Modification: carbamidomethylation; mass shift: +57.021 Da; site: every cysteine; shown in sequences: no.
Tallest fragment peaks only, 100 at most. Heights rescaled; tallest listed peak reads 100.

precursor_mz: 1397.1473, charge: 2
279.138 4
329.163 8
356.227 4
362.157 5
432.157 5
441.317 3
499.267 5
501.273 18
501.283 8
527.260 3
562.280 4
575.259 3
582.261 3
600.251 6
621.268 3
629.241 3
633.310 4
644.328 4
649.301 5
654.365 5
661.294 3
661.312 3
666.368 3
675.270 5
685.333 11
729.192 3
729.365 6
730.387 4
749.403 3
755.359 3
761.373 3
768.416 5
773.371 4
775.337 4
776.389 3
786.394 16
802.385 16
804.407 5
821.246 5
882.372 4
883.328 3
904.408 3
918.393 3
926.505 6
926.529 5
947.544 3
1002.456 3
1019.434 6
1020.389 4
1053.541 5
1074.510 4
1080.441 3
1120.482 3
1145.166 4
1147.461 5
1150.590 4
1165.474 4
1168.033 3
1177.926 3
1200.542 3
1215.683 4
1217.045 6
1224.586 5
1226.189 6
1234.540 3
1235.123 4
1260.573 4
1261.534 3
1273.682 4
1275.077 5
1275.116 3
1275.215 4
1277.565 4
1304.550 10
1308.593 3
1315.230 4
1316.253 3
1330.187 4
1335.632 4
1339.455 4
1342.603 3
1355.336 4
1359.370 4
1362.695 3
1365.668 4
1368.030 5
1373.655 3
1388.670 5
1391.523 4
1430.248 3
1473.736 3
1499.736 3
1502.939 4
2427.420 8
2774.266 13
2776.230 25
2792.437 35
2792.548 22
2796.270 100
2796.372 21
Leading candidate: N(deam)MVTGAAQM(ox)DGAILVCAATDGPMPQTR, outside chance; alternatively NMVTGAAQM(ox)DGAILVCAATDGPMPQTR isolated at M+1, outside chance
Assigned peaks (first sequence):
  501.273 y4
  575.259 b6
  729.365 y6
  786.394 y7
  1002.456 y9
  1074.510 y20++
  1147.461 b12-NH3
  1224.586 y24++
  1277.565 b13
  1304.550 y12

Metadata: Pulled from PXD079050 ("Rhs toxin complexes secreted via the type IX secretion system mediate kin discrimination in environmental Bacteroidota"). The sample comes from Chryseobacterium nematophagum. Conditions of this sample: material: culture supernatant (secreted proteins); time: overnight culture; extract: TCA precipitation. The proteins underwent trypsin digestion. Acquisition instrument: timsTOF HT.